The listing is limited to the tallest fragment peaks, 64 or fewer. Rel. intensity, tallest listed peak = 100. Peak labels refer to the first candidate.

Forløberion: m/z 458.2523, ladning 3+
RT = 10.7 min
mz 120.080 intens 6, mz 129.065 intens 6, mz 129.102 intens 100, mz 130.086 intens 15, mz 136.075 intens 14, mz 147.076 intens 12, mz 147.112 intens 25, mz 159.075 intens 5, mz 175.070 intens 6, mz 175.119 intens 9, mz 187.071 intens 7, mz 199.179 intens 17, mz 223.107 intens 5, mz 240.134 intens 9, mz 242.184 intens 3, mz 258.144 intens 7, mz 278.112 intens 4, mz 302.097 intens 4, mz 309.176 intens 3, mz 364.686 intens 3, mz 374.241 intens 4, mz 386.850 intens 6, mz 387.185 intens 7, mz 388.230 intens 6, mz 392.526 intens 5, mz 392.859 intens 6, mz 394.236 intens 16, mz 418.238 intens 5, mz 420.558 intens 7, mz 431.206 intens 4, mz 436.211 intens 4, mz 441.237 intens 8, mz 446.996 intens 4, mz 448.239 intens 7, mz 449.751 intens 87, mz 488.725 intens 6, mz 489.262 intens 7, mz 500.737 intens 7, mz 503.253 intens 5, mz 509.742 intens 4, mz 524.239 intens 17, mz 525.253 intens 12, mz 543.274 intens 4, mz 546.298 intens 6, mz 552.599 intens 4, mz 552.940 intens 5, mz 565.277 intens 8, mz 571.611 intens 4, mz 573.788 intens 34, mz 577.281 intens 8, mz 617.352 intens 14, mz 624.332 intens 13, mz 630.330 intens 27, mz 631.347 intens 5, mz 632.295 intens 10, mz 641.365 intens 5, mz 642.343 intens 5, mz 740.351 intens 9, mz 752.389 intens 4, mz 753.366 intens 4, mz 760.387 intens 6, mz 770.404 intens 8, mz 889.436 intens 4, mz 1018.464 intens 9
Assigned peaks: y1 (175.12), y3 (388.23), y4 (503.25), y5 (632.30), y6 (760.39), y7 (889.44), y8 (1018.46), y8++ (509.74), y9++ (573.79), y10++ (630.33), y10+++ (420.56), y7-H2O++ (436.21), y8-H2O++ (500.74), y9-NH3++ (565.28), a2 (199.18), int(KEE) (387.19)
Best hit: ILKEEKEDVNR
Probability: 0.99
PTMs: none | Calculated mass: 1371.7358 Da | Share of listed intensity explained: 24% | Bond coverage: 9 of 10 | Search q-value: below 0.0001 | Source protein: Ectopic P granules protein 2 (epg-2, Q95XR4) | Residues: 384-394 | Protein's organism: Caenorhabditis elegans | Residues the ladder does not order: V9-N10

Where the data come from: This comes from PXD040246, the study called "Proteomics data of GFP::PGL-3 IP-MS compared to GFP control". The sample comes from Caenorhabditis elegans. Sample conditions: material: embryos; treatment: heat stress (26 °C); extract: GFP-Trap immunoprecipitation. The digest was prepared with trypsin. The fragmentation method was HCD, and the measurements were made on Orbitrap Exploris 480.